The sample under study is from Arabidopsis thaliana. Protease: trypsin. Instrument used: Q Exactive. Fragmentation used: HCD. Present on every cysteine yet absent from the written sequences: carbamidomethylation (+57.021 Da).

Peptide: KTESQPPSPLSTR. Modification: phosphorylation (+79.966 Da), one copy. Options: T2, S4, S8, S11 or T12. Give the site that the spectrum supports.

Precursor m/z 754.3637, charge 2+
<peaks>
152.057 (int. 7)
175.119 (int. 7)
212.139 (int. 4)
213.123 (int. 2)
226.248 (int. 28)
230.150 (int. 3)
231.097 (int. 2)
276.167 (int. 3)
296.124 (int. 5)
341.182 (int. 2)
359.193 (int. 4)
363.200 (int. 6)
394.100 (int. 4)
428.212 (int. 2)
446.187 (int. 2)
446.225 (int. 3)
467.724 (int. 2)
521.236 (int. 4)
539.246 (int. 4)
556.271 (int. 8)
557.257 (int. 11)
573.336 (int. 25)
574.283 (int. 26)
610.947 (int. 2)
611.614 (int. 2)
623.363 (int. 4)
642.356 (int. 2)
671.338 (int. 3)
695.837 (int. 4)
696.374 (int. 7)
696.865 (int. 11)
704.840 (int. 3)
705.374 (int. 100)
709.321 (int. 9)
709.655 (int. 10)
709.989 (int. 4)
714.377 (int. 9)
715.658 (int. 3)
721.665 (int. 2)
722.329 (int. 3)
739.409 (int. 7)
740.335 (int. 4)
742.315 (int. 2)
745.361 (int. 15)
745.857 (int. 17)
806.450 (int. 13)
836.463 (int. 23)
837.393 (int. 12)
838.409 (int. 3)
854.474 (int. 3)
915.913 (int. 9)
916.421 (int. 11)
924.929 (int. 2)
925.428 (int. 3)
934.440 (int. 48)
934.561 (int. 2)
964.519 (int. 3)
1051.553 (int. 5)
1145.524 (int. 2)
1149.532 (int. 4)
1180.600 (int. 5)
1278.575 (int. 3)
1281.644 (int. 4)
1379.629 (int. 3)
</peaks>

The residue carrying it is S8: KTESQPPS[Phospho]PLSTR. It is S8, and not S11, that fits y3 at 363.200, y5 at 573.336 and b10 at 1145.524. The ion evidence from b5 at 574.283, y7 at 837.393 and y8 at 934.440 matches a modified S8 and not a modification on S4. The site that agrees with y2 at 276.167, y3 at 363.200 and y5 at 573.336 is S8 and not T12.

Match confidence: 99%
Interpreted peaks: 705.37: parent-H3PO4++; 934.44: y8; 574.28: b5; 573.34: y5; 836.46: y8-H3PO4; 745.86: parent-H2O++ iso1; 745.36: parent-H2O++; 837.39: y7; 557.26: b5-NH3; 556.27: b5-H2O; 175.12: y1; 739.41: y7-H3PO4; 363.20: y3; 1051.55: y10-H3PO4; 1180.60: y11-H3PO4; 1149.53: y10; 359.19: b3; 212.14: b2-H2O; 740.34: y6; 1281.64: y12-H3PO4; 230.15: b2; 722.33: y6-H2O; 1278.58: y11; 276.17: y2; 1379.63: y12; 671.34: b6; 446.23: b4; 964.52: y9-H3PO4; 428.21: b4-H2O; 341.18: b3-H2O; 1145.52: b10; 642.36: y6-H3PO4; 231.10: internal TE; 446.19: internal TESQ; 467.72: y8++; 213.12: b2-NH3